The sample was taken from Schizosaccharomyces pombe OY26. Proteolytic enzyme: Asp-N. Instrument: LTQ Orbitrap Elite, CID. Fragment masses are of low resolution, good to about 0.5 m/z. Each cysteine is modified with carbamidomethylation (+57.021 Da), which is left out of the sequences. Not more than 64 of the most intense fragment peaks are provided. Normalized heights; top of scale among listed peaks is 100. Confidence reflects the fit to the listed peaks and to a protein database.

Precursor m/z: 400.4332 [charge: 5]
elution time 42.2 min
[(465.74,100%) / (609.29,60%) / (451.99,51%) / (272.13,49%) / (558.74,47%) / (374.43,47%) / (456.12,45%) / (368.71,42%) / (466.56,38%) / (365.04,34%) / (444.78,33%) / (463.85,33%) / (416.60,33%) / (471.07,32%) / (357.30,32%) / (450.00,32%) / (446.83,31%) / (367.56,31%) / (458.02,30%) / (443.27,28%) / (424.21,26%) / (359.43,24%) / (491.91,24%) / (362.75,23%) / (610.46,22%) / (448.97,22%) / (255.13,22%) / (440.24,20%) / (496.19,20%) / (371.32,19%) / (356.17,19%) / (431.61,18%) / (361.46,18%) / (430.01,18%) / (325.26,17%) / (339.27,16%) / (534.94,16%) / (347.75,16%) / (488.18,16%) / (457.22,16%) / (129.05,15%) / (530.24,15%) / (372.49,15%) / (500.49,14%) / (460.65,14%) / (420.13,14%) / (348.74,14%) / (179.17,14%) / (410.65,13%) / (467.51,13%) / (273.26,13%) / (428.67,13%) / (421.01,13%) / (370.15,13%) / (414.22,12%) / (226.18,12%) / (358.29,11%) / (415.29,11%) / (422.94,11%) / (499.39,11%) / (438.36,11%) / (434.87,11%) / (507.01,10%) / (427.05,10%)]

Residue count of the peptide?
It contains 17 residues.

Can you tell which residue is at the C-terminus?
Cysteine, C.

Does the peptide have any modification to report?
No reportable modification.

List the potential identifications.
{"DRIPKTATGKVQRRLVC": "99%"}

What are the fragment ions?
179.17: y1 | 272.13: b2 | 357.30: a3 | 463.85: y12³⁺ | 471.07: b9²⁺ | 530.24: y4-NH3 or y8²⁺ | 534.94: b10²⁺ | 558.74: y9²⁺ | 609.29: y10²⁺

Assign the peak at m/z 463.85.
You are looking at y12³⁺ at m/z 463.85, which corresponds to the last 12 residues (TATGKVQRRLVC), charge 3+.